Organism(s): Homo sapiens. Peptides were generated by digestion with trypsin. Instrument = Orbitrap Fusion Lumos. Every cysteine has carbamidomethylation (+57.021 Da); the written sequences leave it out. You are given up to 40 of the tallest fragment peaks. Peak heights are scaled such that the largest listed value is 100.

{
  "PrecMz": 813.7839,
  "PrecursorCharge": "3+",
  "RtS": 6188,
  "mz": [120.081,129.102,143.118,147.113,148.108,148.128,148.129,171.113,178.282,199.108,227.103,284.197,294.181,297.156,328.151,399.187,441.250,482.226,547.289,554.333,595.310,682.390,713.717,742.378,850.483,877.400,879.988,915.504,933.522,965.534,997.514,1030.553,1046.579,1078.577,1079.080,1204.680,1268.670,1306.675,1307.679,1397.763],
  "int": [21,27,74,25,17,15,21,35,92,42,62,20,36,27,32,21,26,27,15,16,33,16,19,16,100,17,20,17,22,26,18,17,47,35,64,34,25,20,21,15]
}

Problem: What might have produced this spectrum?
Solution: {"GIIPETATLFKSALM(+15.99)PAQLFFK": "confident"}

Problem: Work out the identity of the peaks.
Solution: [(147.113, "y(1)"), (294.181, "y(2)"), (441.250, "y(3)"), (554.333, "y(4)"), (850.483, "y(7)"), (997.514, "y(8)"), (1268.670, "y(11)"), (965.534, "y(17)++"), (1078.577, "y(19)++"), (171.113, "b(2)"), (284.197, "b(3)"), (129.102, "y(1)-H2O"), (933.522, "y(8)-CH4SO"), (547.289, "y(9)-NH3++"), (1204.680, "y(11)-CH4SO"), (1046.579, "y(19)-CH4SO++"), (143.118, "a(2)"), (297.156, "int. PAQ"), (328.151, "int. PET"), (399.187, "int. PETA"), (120.081, "imm(F)"), (1079.080, "y(19)++ M+1")]

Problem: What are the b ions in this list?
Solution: b2 and b3.

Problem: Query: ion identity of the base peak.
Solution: m/z 850.483, ion y(7), the last 7 residues (PAQLFFK), charge 1+.